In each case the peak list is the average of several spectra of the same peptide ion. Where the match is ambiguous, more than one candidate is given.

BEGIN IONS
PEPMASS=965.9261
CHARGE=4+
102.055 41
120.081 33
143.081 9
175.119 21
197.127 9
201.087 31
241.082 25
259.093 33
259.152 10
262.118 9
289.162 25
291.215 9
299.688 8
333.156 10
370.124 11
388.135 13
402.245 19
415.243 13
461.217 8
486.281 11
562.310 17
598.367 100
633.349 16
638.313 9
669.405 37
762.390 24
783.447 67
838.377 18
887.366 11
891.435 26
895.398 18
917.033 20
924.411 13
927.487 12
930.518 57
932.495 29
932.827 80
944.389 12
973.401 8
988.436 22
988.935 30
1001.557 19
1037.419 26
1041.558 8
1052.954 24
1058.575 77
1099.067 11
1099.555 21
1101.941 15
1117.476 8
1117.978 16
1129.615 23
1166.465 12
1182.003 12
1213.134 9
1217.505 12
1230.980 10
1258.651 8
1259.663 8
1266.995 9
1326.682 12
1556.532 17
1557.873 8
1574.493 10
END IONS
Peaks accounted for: 102.055 -> imm. E, 120.081 -> imm. F, 143.081 -> internal AA, 175.119 -> y1, 197.127 -> internal PV, 201.087 -> internal AE, 241.082 -> internal EE-H2O, 259.093 -> internal EE, 262.118 -> internal NF, 289.162 -> y2, 299.688 -> y5^2, 333.156 -> internal NFA, 370.124 -> internal EEE-H2O, 388.135 -> internal EEE, 402.245 -> y3, 415.243 -> b3, 562.310 -> b4, 598.367 -> y5, 633.349 -> b5, 638.313 -> b10^2, 669.405 -> y6, 762.390 -> b6, 783.447 -> y7, 838.377 -> b14-H3PO4^2, 887.366 -> b14^2, 891.435 -> b7, 895.398 -> b15-H3PO4^2, 930.518 -> y8, 944.389 -> b15^2, 988.436 -> b17-H3PO4^2, 988.935 -> b17-H3PO4^2 isotope, 1001.557 -> y9, 1037.419 -> b17^2, 1041.558 -> y10-NH3, 1052.954 -> b18-H3PO4^2, 1058.575 -> y10, 1101.941 -> b18^2, 1117.476 -> b19-H3PO4^2, 1117.978 -> b19-H3PO4^2 isotope, 1129.615 -> y11, 1166.465 -> b19^2, 1182.003 -> b20-H3PO4^2, 1217.505 -> b21-H3PO4^2, 1230.980 -> b20^2, 1258.651 -> y12, 1259.663 -> y12 isotope
Proposed sequence: (+144.10)-GVNFAEEPMRS(+79.97)DSENGEEEEAAEAGAFNAPVINR
Probability: 55%
Other contenders: (+144.10)-GVNFAEEPMRSDS(+79.97)ENGEEEEAAEAGAFNAPVINR (45%)
Same sequence; the site is what is uncertain.
Protein match: cAMP-dependent protein kinase type II-beta regulatory subunit (Prkar2b, P31324) | Location: 73-106

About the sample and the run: Organism: Mus musculus. Which fragmentation method? HCD.